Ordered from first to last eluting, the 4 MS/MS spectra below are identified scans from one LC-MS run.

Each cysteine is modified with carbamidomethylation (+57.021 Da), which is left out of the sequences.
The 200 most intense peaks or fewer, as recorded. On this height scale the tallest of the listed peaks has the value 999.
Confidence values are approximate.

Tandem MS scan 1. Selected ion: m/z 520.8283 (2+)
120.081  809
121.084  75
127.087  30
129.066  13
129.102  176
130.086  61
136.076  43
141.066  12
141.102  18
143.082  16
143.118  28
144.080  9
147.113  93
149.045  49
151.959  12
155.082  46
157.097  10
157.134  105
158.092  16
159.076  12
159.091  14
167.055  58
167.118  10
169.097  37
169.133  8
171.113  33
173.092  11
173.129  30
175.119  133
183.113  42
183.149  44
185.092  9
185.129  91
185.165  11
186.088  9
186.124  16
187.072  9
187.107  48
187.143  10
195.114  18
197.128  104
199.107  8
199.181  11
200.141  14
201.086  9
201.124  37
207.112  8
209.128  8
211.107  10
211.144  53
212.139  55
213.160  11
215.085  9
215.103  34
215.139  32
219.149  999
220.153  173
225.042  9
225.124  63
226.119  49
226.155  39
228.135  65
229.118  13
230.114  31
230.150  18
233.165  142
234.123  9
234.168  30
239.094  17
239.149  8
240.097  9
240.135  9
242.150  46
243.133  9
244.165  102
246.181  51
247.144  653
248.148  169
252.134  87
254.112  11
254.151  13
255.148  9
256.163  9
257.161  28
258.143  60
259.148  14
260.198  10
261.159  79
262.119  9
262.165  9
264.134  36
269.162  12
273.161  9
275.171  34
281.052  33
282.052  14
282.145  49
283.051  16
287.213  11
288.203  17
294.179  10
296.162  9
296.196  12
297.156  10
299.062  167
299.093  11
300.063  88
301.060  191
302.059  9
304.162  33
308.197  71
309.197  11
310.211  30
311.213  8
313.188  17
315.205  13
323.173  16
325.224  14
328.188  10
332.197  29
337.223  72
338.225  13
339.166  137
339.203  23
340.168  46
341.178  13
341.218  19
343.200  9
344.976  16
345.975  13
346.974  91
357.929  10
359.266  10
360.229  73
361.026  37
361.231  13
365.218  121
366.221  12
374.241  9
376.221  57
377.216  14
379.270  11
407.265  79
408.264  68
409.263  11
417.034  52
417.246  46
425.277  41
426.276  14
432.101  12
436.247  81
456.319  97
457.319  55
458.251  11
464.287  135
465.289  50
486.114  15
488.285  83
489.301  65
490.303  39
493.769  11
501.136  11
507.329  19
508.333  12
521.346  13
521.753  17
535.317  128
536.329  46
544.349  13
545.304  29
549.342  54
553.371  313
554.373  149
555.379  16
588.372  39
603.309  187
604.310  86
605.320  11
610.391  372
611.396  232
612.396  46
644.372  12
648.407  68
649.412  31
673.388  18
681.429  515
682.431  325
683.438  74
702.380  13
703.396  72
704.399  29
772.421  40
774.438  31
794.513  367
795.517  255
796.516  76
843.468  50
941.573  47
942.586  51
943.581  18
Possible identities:
* VFLAGPPLVK	99%
Chemical formula: C52H85N11O11; Theoretical neutral mass: 1039.6430 Da; Cleavages seen: 9 of 9
Ion assignments:
219.15  a2
120.08  imm(F)
247.14  b2
681.43  y7
610.39  y6
794.51  y8
682.43  y7 isotope
553.37  y5
795.52  y8 isotope
611.40  y6 isotope
129.10  y1-H2O
220.15  a2 isotope
248.15  b2 isotope
554.37  y5 isotope
233.17  internal-FL-CO
365.22  internal-GPPL
157.13  internal-LA-CO
456.32  y4
147.11  y1
185.13  internal-LA
252.13  internal-GPP
488.29  b5
407.27  internal-PPLV
261.16  internal-FL
796.52  y8 2nd isotope
121.08  imm(F) isotope
683.44  y7 2nd isotope
360.23  b3
308.20  internal-PPL
130.09  y1-NH3
457.32  y4 isotope
211.14  internal-PL
942.59  y9 isotope
246.18  y2
226.12  internal-AGP
941.57  y9
242.15  internal-LAG
155.08  internal-GP
612.40  y6 2nd isotope
183.15  internal-PL-CO
234.17  internal-FL-CO isotope
127.09  internal-GP-CO
310.21  internal-PLV
332.20  internal-FLA
339.20  internal-LAGP
341.22  y7++
195.11  internal-PP
943.58  y9 2nd isotope
555.38  y5 2nd isotope
323.17  internal-AGPP
361.23  b3 isotope
129.07  internal-AG
366.22  internal-GPPL isotope
309.20  internal-PPL isotope
185.17  internal-LV-CO
213.16  internal-LV
359.27  y3
167.12  internal-PP-CO
262.17  internal-FL isotope
311.21  internal-PLV isotope

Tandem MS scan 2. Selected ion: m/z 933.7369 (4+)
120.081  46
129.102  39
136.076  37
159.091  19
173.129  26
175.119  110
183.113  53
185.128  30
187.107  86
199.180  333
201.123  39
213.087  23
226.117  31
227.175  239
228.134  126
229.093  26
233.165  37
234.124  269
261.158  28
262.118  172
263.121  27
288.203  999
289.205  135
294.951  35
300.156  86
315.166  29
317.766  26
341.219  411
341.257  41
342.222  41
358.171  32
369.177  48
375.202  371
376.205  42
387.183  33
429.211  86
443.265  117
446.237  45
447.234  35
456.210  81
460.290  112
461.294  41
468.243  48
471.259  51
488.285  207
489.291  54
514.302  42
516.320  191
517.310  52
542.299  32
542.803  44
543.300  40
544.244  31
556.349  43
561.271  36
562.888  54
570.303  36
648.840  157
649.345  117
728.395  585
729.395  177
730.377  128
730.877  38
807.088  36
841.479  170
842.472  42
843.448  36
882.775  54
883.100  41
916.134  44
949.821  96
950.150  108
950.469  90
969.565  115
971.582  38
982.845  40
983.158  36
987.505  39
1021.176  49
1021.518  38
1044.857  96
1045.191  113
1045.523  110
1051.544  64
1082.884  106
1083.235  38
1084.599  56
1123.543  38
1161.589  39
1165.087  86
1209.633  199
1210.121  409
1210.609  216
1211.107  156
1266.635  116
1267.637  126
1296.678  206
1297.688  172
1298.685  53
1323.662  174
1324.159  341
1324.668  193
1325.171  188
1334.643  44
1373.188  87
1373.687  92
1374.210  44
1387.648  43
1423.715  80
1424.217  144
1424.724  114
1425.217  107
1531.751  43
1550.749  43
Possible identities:
* ILNFLADVTVNNPYGSRPSTIYPDDKLPDLDLR	99%
Chemical formula: C168H263N43O53; Theoretical neutral mass: 3730.9206 Da; Cleavages seen: 17 of 32
Ion assignments:
288.20  y2
728.40  y6
341.22  b3
1210.12  b22-NH3++
375.20  internal-LNF
1324.16  y23++ isotope
199.18  a2
234.12  internal-NF-CO
227.18  b2
1210.61  b22-NH3++ isotope
488.29  b4
1296.68  y11
1209.63  y21++
1324.67  y23++ 2nd isotope
516.32  y4
1325.17  y23++ 3rd isotope
729.40  y6 isotope
1323.66  y23++
262.12  internal-NF
1297.69  y11 isotope
841.48  y7
648.84  y11++
1211.11  b22-NH3++ 2nd isotope
1424.22  y25++ isotope
289.21  y2 isotope
730.38  y12++
228.13  internal-LN
649.35  y11++ isotope
1266.64  y22++
969.57  y8
1424.72  y25++ 2nd isotope
460.29  a4
175.12  y1
1425.22  y25++ 3rd isotope
1373.69  y24++ isotope
1373.19  y24++
429.21  internal-TVNN
300.16  internal-LAD
456.21  internal-PDDK
1423.72  y25++
1084.60  y9
882.78  y23+++
489.29  b4 isotope
1298.69  y11 2nd isotope
183.11  internal-VT-H2O
471.26  b4-NH3
120.08  imm(F)
446.24  internal-NFLA
1374.21  y24++ 2nd isotope
542.80  y9++
376.21  internal-LNF isotope
842.47  y7 isotope
883.10  y23+++ isotope
461.29  a4 isotope
342.22  b3 isotope
543.30  y9++ isotope
201.12  internal-VT
730.88  y12++ isotope
233.17  internal-FL-CO
136.08  imm(Y)
561.27  internal-PYGSR
387.18  internal-ADVT
185.13  internal-LA
315.17  internal-TVN
261.16  internal-FL
263.12  internal-NF isotope
173.13  internal-VT-CO
229.09  internal-NN
213.09  internal-PD

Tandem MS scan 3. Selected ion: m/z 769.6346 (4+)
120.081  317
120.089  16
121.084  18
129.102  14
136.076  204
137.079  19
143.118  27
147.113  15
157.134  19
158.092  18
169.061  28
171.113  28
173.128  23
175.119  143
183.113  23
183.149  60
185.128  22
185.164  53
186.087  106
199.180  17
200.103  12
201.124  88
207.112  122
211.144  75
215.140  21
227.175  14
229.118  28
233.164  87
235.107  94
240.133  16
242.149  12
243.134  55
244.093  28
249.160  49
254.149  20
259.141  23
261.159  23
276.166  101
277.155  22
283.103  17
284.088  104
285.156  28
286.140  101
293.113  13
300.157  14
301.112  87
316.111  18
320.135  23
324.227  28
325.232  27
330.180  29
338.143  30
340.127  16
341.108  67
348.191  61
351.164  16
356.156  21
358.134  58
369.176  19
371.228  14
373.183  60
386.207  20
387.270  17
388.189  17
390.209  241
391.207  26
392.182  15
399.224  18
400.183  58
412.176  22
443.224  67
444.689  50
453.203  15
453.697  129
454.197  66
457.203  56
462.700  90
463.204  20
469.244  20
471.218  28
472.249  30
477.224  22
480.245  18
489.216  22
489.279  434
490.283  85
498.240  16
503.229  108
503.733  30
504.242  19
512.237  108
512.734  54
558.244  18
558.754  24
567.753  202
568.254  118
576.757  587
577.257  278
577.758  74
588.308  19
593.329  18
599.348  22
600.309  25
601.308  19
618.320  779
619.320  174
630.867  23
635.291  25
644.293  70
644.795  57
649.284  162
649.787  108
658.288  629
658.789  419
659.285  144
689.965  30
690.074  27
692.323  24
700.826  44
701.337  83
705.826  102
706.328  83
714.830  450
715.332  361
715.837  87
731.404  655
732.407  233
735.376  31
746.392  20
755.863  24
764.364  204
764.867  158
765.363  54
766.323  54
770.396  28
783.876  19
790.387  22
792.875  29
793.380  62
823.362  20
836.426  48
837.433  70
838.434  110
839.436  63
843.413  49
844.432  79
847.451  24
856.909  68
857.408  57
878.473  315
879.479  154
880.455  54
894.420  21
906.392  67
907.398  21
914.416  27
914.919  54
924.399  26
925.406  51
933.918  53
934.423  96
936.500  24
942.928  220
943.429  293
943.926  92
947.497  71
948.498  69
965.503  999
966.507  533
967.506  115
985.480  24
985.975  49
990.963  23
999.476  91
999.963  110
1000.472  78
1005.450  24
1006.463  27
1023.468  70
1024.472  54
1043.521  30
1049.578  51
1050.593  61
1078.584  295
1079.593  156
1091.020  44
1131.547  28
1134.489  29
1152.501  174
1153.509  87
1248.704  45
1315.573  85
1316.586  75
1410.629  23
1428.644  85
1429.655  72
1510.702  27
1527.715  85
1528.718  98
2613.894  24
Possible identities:
* EAHYHGAGTVEYLVGQDGLISFLEVNTR	99%
Chemical formula: C137H207N37O44; Theoretical neutral mass: 3074.5098 Da; Cleavages seen: 22 of 27
Ion assignments:
965.50  y8
618.32  y5
731.40  y6
658.29  b12++
576.76  b11++
966.51  y8 isotope
714.83  b13++
489.28  y4
658.79  b12++ isotope
715.33  b13++ isotope
120.08  imm(F)
878.47  y7
1078.58  y9
943.43  b18++ isotope
577.26  b11++ isotope
390.21  y3
732.41  y6 isotope
942.93  b18++
136.08  imm(Y)
764.36  b14++
567.75  b11-H2O++
1152.50  b11
619.32  y5 isotope
649.28  b12-H2O++
764.87  b14++ isotope
1079.59  y9 isotope
879.48  y7 isotope
659.29  b12++ 2nd isotope
175.12  y1
453.70  b9-H2O++
207.11  internal-SF-CO
568.25  b11-H2O++ isotope
967.51  y8 2nd isotope
999.96  b19++ isotope
512.24  b10++
503.23  b10-H2O++
649.79  b12-H2O++ isotope
186.09  internal-GQ
705.83  b13-H2O++
276.17  y2
286.14  internal-DGL
1528.72  b14 isotope
934.42  b18-NH3++
235.11  internal-SF
943.93  b18++ 2nd isotope
999.48  b19++
462.70  b9++
201.12  internal-TV
301.11  internal-GQD
1153.51  b11 isotope
233.16  internal-FL-CO
715.84  b13++ 2nd isotope
490.28  y4 isotope
1527.72  b14
1428.64  b13
1315.57  b12
706.33  b13-H2O++ isotope
1000.47  b19++ 2nd isotope
1316.59  b12 isotope
577.76  b11++ 2nd isotope
1429.66  b13 isotope
947.50  y8-H2O
1023.47  b10
948.50  y8-H2O isotope
856.91  b16++
906.39  b9-H2O
454.20  b9-H2O++ isotope
348.19  internal-ISF
373.18  y3-NH3
358.13  internal-GQDG
400.18  internal-VGQD
857.41  b16++ isotope
243.13  internal-LE
765.36  b14++ 2nd isotope
766.32  b7
1024.47  b10 isotope
914.92  b17++ isotope
512.73  b10++ isotope
933.92  b18-H2O++
249.16  internal-YL-CO
1248.70  y11
1091.02  b21-NH3++
338.14  b3
503.73  b10-H2O++ isotope
472.25  y4-NH3
330.18  internal-ISF-H2O
1134.49  b11-H2O
792.88  b15++
285.16  internal-VGQ
244.09  internal-QD
171.11  internal-GL
229.12  internal-VE
914.42  b17++
1006.46  b10-H2O isotope
143.12  internal-GL-CO
391.21  y3 isotope
924.40  b9
600.31  y5-H2O
1005.45  b10-H2O
173.13  internal-TV-CO
259.14  y2-NH3
990.96  b19-NH3++
183.11  internal-TV-H2O
320.14  b3-H2O
261.16  internal-FL
1410.63  b13-H2O
277.16  internal-YL
412.18  b8++
215.14  internal-LE-CO
907.40  b9-H2O isotope
463.20  b9++ isotope
746.39  y13++
823.36  b8
783.88  b15-H2O++
601.31  y5-H2O isotope
137.08  imm(Y) isotope
504.24  b10-H2O++ 2nd isotope
399.22  internal-DGLI
158.09  y1-NH3
121.08  imm(F) isotope
199.18  internal-LI-CO
392.18  internal-VEY
371.23  internal-GLIS
227.18  internal-LI
293.11  internal-EY

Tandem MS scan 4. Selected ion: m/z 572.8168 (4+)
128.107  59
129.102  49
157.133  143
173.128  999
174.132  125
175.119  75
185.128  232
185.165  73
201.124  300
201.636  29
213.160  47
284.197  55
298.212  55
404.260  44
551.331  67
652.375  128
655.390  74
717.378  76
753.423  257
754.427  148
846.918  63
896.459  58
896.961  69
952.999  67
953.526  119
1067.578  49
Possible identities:
* TVIALVMQHLDNSITTFTKR	90%
Chemical formula: C101H170N28O30S; Theoretical neutral mass: 2287.2358 Da; Cleavages seen: 8 of 19
Ion assignments:
173.13  a2
201.12  b2
753.42  y6
185.13  internal-IA
754.43  y6 isotope
157.13  internal-IA-CO
652.38  y5
174.13  a2 isotope
953.53  y8
175.12  y1
185.17  internal-VI-CO
551.33  y4
284.20  internal-VIA
298.21  internal-IAL
1067.58  y9
213.16  internal-VI
404.26  y3

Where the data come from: Taxon: Mycobacterium tuberculosis TBR27. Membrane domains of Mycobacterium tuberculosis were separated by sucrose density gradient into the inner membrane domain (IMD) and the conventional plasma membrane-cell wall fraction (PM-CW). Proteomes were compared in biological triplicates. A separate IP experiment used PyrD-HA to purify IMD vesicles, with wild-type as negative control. Membrane fractions pelleted, SDS-PAGE short run, in-gel trypsin digestion; nanoLC on C18 column, 150 min gradient, Q Exactive DDA, HCD. Sample details: material: inner membrane domain fraction; medium: Middlebrook 7H9 with OADC. The digestion used trypsin. The mass spectrometer was Q Exactive.